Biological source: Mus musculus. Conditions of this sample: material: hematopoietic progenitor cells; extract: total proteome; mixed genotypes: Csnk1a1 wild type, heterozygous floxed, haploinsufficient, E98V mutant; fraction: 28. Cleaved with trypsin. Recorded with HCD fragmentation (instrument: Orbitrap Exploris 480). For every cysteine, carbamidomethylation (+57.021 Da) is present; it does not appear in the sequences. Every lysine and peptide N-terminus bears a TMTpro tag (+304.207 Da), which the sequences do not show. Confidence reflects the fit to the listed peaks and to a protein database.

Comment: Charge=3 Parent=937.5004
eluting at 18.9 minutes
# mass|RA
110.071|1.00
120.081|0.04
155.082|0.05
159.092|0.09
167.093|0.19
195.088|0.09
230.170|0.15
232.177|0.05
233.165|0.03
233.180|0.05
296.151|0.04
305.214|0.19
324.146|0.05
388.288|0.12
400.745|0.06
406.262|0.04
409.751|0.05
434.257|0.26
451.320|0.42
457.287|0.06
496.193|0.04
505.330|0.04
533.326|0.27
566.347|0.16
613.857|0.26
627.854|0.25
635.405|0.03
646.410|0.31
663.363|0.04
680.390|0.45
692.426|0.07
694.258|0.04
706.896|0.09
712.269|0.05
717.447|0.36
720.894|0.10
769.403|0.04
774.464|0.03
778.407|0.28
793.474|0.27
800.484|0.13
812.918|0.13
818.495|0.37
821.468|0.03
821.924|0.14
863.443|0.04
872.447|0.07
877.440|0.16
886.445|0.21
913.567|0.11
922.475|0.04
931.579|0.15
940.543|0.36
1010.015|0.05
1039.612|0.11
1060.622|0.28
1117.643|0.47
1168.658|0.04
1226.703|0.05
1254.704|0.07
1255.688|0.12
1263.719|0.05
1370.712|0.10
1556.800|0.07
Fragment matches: 451.32: y(1); 566.35: y(2); 680.39: y(3); 793.47: y(4); 940.54: y(5); 1039.61: y(6); 1168.66: y(7); 1255.69: y(8); 1370.71: y(9); 1556.80: y(10); 434.26: b(1); 533.33: b(2); 646.41: b(3); 717.45: b(4); 818.50: b(5); 931.58: b(6); 1060.62: b(7); 1117.64: b(8); 1254.70: b(9); 627.85: b(9)^2; 720.89: b(10)^2; 778.41: b(11)^2; 821.92: b(12)^2; 886.45: b(13)^2; 663.36: y(3)-NH3; 800.48: b(5)-H2O; 913.57: b(6)-H2O; 769.40: b(11)-H2O^2; 812.92: b(12)-H2O^2; 877.44: b(13)-H2O^2; 406.26: a(1); 505.33: a(2); 1226.70: a(9); 167.09: internal GH-CO; 195.09: internal GH; 296.15: internal HW-CO; 324.15: internal HW; 496.19: internal GHWD; 110.07: H immonium; 120.08: F immonium; 159.09: W immonium; 305.21: cleaved tag
Candidate: EVLATLEGHWDSEVFINDK
Assignment confidence: 99%
Modifications: only the fixed ones | Explained intensity: 85% | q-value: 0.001 | Source protein: Oxysterol-binding protein-related protein 8 (Osbpl8, B9EJ86) | Position in protein: 630-648 | Protein's organism: Mus musculus | Precursor neutral mass: 2809.479 Da | Order not fixed by the main ion series: none